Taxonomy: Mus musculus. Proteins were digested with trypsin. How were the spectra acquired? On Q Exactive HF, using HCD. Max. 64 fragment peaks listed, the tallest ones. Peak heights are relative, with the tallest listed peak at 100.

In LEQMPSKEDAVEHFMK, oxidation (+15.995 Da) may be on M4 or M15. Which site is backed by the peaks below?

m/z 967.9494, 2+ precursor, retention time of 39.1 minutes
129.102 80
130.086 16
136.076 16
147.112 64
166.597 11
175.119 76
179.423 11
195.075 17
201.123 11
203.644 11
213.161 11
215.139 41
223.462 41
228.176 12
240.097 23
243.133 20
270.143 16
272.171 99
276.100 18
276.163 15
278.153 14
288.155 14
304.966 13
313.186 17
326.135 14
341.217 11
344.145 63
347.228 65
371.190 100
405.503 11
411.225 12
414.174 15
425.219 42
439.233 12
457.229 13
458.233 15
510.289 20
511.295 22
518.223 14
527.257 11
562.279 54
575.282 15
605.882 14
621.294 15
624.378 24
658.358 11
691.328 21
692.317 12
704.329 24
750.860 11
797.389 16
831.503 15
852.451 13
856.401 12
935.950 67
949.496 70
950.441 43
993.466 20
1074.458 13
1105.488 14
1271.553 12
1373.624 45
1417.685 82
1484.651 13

The modification is located at M4, i.e. LEQM[Oxidation]PSKEDAVEHFMK. ion(s): y(4) at 562.279, b(12) at 1373.624 and y(12) at 1417.685 | fits: M4 | does not fit: M15.

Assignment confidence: near certain, 99%
Ions assigned: b(3) = 371.190 | y(12) = 1417.685 | y(1)-H2O = 129.102 | precursor-CH4SO++ = 935.950 | y(1) = 147.112 | y(4) = 562.279 | b(12) = 1373.624 | y(3) = 425.219 | a(2) = 215.139 | y(5) = 691.328 | b(2) = 243.133 | internal PSK = 313.186 | y(1)-NH3 = 130.086 | internal EHF = 414.174 | b(4) = 518.223 | y(9) = 1105.488 | y(2) = 278.153 | b(9) = 1074.458